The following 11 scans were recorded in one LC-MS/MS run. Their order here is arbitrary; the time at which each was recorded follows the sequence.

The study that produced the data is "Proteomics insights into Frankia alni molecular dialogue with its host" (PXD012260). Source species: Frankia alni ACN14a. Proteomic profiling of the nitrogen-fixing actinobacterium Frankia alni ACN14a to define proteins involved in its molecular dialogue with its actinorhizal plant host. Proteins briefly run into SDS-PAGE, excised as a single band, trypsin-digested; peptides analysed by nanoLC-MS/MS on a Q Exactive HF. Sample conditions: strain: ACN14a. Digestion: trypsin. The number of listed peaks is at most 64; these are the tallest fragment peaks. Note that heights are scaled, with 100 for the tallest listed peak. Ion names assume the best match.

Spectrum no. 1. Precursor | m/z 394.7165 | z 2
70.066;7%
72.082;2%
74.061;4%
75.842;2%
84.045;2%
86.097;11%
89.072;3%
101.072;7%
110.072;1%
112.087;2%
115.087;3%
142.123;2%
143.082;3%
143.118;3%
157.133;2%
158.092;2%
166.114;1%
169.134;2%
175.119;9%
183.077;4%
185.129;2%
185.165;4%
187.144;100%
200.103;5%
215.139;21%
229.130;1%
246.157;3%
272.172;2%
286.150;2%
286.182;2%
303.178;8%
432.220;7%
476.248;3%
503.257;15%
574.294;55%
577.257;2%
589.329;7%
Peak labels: a(1) 74.061; imm(E-H2O) 84.045; imm(L/I) 86.097; imm(R-NH3) 112.087; AA-CO internal 115.087; AA internal 143.082; LA-CO internal 157.133; y(1)-NH3 158.092; y(1) 175.119; LA internal 185.129; a(2) 187.144; b(2) 215.139; y(2)-NH3 229.130; y(2) 246.157; y(3)-NH3 286.150; y(3) 303.178; y(4) 432.220; y(5) 503.257; y(6) 574.294
Rank 1: TLAAEGAR, near certain, 99%
Recorded at 12.5 min

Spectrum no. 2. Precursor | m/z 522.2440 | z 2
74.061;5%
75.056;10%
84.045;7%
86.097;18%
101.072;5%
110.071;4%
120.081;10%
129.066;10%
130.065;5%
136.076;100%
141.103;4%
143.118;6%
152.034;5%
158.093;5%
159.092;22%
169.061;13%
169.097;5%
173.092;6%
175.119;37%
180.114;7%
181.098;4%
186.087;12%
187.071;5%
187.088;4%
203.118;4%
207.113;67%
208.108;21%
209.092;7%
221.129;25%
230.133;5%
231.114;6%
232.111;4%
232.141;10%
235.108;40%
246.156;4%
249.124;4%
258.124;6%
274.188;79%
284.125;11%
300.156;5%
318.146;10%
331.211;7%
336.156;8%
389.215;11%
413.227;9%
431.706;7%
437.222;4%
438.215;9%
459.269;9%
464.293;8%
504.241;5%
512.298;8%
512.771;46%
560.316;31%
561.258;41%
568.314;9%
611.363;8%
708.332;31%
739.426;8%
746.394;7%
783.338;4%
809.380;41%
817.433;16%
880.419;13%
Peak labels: imm(T) 74.061; imm(F) 120.081; imm(Y) 136.076; y(1)-NH3 158.093; AT internal 173.092; y(1) 175.119; a(2) 207.113; TF-CO internal 221.129; TF-H2O internal 231.114; b(2) 235.108; TF internal 249.124; y(2) 274.188; b(3)-H2O 318.146; b(3) 336.156; y(3) 389.215; y(8)-H2O(2+) 431.706; y(4) 504.241; y(5) 561.258; y(6) 708.332; y(7) 809.380; y(8) 880.419
Rank 1: YATFGDDVR, near certain, 99%
Probably co-isolated: GQGADPADLQVVTHR/3 at m/z 521.93, with b(2) 186.087; y(3) 413.227; y(4) 512.298; y(5) 611.363; y(6) 739.426
Recorded at 30.9 min

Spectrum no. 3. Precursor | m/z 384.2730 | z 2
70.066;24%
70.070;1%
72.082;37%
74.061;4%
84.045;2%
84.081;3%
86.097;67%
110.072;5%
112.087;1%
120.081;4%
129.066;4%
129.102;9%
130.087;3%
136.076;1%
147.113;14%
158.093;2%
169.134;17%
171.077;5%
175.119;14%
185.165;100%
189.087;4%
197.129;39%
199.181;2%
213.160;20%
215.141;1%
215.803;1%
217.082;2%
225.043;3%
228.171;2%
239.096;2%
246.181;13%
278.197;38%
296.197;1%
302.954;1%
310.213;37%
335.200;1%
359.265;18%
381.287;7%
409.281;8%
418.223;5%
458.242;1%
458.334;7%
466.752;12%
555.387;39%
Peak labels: imm(P) 70.066; imm(V) 72.082; imm(K-NH3) 84.081; imm(L/I) 86.097; y(1)-H2O 129.102; y(1)-NH3 130.087; y(1) 147.113; VP-CO internal 169.134; a(2) 185.165; VP internal 197.129; b(2) 213.160; y(2)-H2O 228.171; y(2) 246.181; y(5)(2+) 278.197; VPV internal 296.197; b(3) 310.213; y(3) 359.265; a(4) 381.287; b(4) 409.281; y(4) 458.334; y(5) 555.387
Rank 1: LVPVIVK, near certain, 99%
Recorded at 37.2 min

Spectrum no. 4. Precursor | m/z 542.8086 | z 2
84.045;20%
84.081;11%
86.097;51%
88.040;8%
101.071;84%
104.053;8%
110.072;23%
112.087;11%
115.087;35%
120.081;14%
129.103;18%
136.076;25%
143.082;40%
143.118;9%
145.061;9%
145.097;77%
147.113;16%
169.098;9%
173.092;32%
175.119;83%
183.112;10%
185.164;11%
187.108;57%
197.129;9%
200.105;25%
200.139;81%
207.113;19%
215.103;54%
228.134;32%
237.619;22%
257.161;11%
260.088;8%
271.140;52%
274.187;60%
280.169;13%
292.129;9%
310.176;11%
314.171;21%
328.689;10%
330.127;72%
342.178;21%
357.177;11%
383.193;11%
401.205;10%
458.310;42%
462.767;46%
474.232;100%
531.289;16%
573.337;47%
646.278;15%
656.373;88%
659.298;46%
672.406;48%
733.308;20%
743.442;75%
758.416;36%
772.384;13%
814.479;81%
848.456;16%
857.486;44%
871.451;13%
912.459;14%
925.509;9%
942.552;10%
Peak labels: imm(Q-NH3) 84.045; imm(L/I) 86.097; imm(D) 88.040; imm(Q) 101.071; imm(R-NH3) 112.087; a(2) 115.087; b(2) 143.082; y(1) 175.119; y(2)-NH3 257.161; b(3) 271.140; y(2) 274.187; b(4) 342.178; AAVD internal 357.177; y(4) 458.310; y(9)-H2O(2+) 462.767; y(5) 573.337; y(6) 672.406; y(7) 743.442; y(8) 814.479; y(9)-NH3 925.509
Rank 1: AAQAAVDAIVR, near certain, 99%
Recorded at 33.1 min

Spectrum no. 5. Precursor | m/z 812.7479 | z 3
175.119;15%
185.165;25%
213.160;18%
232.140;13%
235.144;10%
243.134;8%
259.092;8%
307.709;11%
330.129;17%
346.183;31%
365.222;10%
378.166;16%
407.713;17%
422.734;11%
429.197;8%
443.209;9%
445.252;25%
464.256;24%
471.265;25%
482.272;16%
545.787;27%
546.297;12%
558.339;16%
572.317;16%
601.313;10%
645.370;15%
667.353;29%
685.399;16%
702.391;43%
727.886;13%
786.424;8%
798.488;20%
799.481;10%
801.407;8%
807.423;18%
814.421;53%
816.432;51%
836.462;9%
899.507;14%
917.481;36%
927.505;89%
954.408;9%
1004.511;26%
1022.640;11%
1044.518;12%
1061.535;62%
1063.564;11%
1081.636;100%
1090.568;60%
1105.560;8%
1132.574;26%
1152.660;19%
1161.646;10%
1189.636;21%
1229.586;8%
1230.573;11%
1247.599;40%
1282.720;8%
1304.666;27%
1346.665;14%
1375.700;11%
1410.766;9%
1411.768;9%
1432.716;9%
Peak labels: y(1) 175.119; LV-CO internal 185.165; LV internal 213.160; y(2) 232.140; y(3) 346.183; YVD internal 378.166; b(7)(2+) 407.713; y(4) 445.252; b(8)(2+) 464.256; b(4) 482.272; b(9)(2+) 545.787; y(5) 558.339; y(6) 645.370; b(6) 667.353; y(7) 702.391; a(7) 786.424; b(7) 814.421; y(8) 816.432; a(8) 899.507; y(9) 917.481; b(8) 927.505; y(10) 1004.511; y(11) 1061.535; b(9) 1090.568; y(12) 1132.574; a(10) 1161.646; b(10) 1189.636; y(13)-H2O 1229.586; y(13)-NH3 1230.573; y(13) 1247.599; b(11) 1304.666; y(14) 1346.665; b(12) 1375.700; b(13) 1432.716
Rank 1: RLPDGQFLYVDAGSTNGSLVNGR, near certain, 99%
Recorded at 48.9 min

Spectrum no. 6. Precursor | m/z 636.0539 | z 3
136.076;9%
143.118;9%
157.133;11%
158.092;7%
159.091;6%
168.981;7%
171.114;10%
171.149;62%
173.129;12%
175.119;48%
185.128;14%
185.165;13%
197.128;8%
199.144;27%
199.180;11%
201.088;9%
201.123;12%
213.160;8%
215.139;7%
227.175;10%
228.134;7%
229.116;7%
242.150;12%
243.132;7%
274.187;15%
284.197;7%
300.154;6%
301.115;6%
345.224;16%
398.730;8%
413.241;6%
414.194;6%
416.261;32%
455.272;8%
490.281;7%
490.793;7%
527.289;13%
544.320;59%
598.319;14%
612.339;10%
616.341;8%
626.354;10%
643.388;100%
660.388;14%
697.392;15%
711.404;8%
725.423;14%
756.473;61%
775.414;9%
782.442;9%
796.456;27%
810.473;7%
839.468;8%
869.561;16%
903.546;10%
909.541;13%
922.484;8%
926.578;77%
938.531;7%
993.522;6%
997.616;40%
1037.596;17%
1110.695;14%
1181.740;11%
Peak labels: GL-CO internal 143.118; LA-CO internal 157.133; y(1)-NH3 158.092; GL internal 171.114; a(2) 171.149; y(1) 175.119; LA internal 185.128; LV-CO internal 185.165; b(2) 199.144; LL-CO internal 199.180; DL-CO internal 201.123; LV internal 213.160; LL internal 227.175; VQ internal 228.134; DL internal 229.116; LAG internal 242.150; y(2) 274.187; GLL internal 284.197; ADL internal 300.154; GGAD internal 301.115; y(3) 345.224; ADLL internal 413.241; y(4) 416.261; y(10)-NH3(2+) 490.793; y(5)-NH3 527.289; y(5) 544.320; b(7) 612.339; y(6) 643.388; b(8) 725.423; y(7) 756.473; b(9) 796.456; y(8) 869.561; b(10) 909.541; y(9) 926.578; y(10) 997.616; b(12) 1037.596; y(11) 1110.695; y(12) 1181.740
Rank 1: VVGGADLLALAGLLVQAAVR, near certain, 99%
Recorded at 60.4 min

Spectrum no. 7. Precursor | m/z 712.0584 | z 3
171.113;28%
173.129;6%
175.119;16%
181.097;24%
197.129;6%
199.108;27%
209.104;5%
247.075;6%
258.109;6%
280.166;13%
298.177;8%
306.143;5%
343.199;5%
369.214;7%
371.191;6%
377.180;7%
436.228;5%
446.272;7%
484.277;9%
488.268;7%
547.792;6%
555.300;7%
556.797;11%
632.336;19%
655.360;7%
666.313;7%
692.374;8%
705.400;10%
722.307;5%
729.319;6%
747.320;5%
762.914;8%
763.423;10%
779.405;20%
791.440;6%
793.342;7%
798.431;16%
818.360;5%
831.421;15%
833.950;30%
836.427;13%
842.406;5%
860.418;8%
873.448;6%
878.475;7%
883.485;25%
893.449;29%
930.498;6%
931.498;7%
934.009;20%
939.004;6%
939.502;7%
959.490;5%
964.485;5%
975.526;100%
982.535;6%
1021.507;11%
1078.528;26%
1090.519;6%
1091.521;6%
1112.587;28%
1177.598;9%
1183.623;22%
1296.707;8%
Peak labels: b(2) 171.113; y(1) 175.119; PT-H2O internal 181.097; PV internal 197.129; PT internal 199.108; AH internal 209.104; AAD internal 258.109; PTV-H2O internal 280.166; PTV internal 298.177; TVAA internal 343.199; b(4) 369.214; AADL internal 371.191; y(3) 436.228; y(8)(2+) 488.268; y(9)-H2O(2+) 547.792; y(9)(2+) 556.797; y(18)(3+) 655.360; y(12)(2+) 705.400; y(13)(2+) 762.914; y(13)(2+)+i 763.423; y(6) 779.405; y(14)(2+) 798.431; y(15)(2+) 833.950; y(7) 878.475; y(16)(2+) 883.485; y(17)(2+) 934.009; y(8) 975.526; y(18)(2+) 982.535; y(9) 1112.587; y(10) 1183.623; y(11) 1296.707
Rank 1: GLPTVAADLLAHPVLTENFR, near certain, 99%
Probably co-isolated: AAYAAGITPILC[Carbamidomethyl]VGEVEEIR/3 at m/z 711.37, with b(3) 306.143; b(4) 377.180; y(7) 831.421; y(9) 1090.519
Recorded at 56.7 min

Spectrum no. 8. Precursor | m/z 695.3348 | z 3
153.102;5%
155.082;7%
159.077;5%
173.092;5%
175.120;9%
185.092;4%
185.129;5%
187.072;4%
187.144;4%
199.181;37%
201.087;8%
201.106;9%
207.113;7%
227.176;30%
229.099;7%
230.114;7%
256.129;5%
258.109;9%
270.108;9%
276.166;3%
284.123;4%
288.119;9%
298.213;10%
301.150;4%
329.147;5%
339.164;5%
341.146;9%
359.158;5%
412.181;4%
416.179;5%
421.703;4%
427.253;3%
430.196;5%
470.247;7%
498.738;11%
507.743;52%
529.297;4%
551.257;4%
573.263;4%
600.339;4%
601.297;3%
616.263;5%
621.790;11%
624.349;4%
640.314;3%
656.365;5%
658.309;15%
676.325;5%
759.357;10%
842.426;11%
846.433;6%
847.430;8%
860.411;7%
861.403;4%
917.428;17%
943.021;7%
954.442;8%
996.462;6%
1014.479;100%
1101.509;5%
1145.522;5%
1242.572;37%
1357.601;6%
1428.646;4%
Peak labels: PG internal 155.082; SA internal 159.077; AE-CO internal 173.092; y(1) 175.120; LA internal 185.129; AD internal 187.072; a(2) 199.181; AE internal 201.087; PM-CO internal 201.106; b(2) 227.176; PM internal 229.099; SAA internal 230.114; PGT internal 256.129; AAD internal 258.109; AES-H2O internal 270.108; y(2) 276.166; ADP internal 284.123; AES internal 288.119; b(3) 298.213; y(5)(2+) 301.150; AAAD internal 329.147; AESA internal 359.158; y(8)-H2O(2+) 421.703; b(4) 427.253; y(4) 470.247; y(10)-H2O(2+) 498.738; y(10)(2+) 507.743; y(11)(2+) 573.263; y(12)(2+) 621.790; b(7) 656.365; y(6) 658.309; y(7) 759.357; b(9) 842.426; y(8) 860.411; y(9) 917.428; y(10)-H2O 996.462; y(10) 1014.479; y(11) 1145.522; y(12) 1242.572; y(13) 1357.601; y(14) 1428.646
Rank 1: LLAESAAADPMPGTTGMGHTR, near certain, 99%
Recorded at 36.0 min

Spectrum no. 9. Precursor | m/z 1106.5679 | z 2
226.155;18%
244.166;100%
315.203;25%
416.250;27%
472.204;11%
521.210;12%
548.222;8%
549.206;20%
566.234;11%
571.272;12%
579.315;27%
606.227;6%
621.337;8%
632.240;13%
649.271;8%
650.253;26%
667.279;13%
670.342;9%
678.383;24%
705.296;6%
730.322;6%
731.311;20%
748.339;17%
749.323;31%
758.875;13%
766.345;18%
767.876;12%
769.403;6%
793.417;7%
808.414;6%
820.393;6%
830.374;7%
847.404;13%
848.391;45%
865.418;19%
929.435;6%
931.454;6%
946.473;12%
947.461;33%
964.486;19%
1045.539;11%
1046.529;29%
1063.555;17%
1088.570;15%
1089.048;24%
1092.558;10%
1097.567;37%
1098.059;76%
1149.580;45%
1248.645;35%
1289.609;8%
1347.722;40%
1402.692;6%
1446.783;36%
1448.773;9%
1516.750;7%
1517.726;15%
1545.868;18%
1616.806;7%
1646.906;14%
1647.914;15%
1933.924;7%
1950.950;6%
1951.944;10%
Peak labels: y(2)-H2O 226.155; y(2) 244.166; y(3) 315.203; y(4) 416.250; b(5)-H2O 548.222; b(5)-NH3 549.206; b(5) 566.234; y(5) 579.315; b(6)-H2O 649.271; b(6)-NH3 650.253; b(6) 667.279; y(6) 678.383; b(7)-H2O 748.339; b(7)-NH3 749.323; b(15)-H2O(2+) 758.875; b(7) 766.345; b(15)(2+) 767.876; y(7) 793.417; b(16)-H2O(2+) 808.414; b(8)-H2O 847.404; b(8)-NH3 848.391; b(8) 865.418; b(9)-H2O 946.473; b(9)-NH3 947.461; b(9) 964.486; b(10)-H2O 1045.539; b(10)-NH3 1046.529; b(10) 1063.555; y(10) 1092.558; precursor-H2O(2+) 1097.567; precursor-NH3(2+) 1098.059; y(11) 1149.580; y(12) 1248.645; b(13)-NH3 1289.609; y(13) 1347.722; b(14)-NH3 1402.692; y(14) 1446.783; b(15)-H2O 1516.750; b(15)-NH3 1517.726; y(15) 1545.868; b(16)-NH3 1616.806; y(16) 1646.906; y(16)+i 1647.914; b(19)-H2O 1950.950; b(19)-NH3 1951.944
Rank 1: QEGNHTVVVVGGEIDVYTAPK, near certain, 99%
Recorded at 43.4 min

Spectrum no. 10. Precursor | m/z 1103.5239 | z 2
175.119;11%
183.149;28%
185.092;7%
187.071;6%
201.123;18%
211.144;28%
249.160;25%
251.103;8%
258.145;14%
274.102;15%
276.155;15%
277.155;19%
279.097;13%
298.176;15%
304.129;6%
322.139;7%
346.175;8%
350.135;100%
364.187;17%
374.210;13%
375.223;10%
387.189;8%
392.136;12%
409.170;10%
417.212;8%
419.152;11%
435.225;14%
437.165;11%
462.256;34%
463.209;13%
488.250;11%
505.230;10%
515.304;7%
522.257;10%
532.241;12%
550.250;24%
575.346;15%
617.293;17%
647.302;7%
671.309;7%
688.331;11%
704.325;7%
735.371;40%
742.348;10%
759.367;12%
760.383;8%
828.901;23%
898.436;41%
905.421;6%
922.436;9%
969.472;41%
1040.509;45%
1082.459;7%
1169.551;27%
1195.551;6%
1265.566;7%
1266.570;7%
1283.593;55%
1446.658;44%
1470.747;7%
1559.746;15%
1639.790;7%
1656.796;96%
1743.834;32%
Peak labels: PL-CO internal 183.149; SP internal 185.092; b(2) 187.071; LS internal 201.123; PL internal 211.144; YL-CO internal 249.160; DY-CO internal 251.103; y(2)-H2O 258.145; y(2) 276.155; YL internal 277.155; DY internal 279.097; LSP internal 298.176; a(3) 322.139; YLS-H2O internal 346.175; b(3) 350.135; YLS internal 364.187; PLY internal 374.210; y(3) 375.223; y(4) 462.256; PLYN internal 488.250; a(5) 522.257; b(5)-H2O 532.241; b(5) 550.250; y(5) 575.346; PLYNE internal 617.293; b(6) 647.302; PLYNEA internal 688.331; y(6) 735.371; b(7) 760.383; y(14)(2+) 828.901; y(7) 898.436; y(8) 969.472; y(9) 1040.509; y(10) 1169.551; y(11)-NH3 1266.570; y(11) 1283.593; y(12) 1446.658; y(13) 1559.746; y(14) 1656.796; y(15) 1743.834
Rank 1: ADYLSPLYNEAAYC[Carbamidomethyl]LSVEK, near certain, 99%
Recorded at 56.8 min

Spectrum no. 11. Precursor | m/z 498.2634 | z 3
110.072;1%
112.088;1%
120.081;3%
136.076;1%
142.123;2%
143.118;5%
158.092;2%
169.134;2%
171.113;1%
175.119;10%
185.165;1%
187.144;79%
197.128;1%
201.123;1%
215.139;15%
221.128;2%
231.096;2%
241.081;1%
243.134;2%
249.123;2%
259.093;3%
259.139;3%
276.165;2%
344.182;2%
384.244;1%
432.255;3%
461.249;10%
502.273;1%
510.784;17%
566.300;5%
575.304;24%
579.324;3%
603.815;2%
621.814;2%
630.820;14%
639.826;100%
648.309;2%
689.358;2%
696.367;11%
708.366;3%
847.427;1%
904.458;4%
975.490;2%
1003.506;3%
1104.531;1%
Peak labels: imm(R-NH3) 112.088; imm(F) 120.081; y(1)-NH3 158.092; y(1) 175.119; a(2) 187.144; b(2)-H2O 197.128; VT internal 201.123; b(2) 215.139; EE-CO internal 231.096; EE-H2O internal 241.081; LE internal 243.134; EE internal 259.093; y(2)-NH3 259.139; y(2) 276.165; b(3) 344.182; y(4) 432.255; y(8)(2+) 461.249; y(9)-NH3(2+) 502.273; y(9)(2+) 510.784; y(10)-H2O(2+) 566.300; y(10)(2+) 575.304; y(5) 579.324; y(11)-H2O(2+) 630.820; y(11)(2+) 639.826; y(12)(2+) 696.367; y(6) 708.366; y(8)-NH3 904.458
Rank 1: TLEEVGREFGVTR, near certain, 99%
Recorded at 41.8 min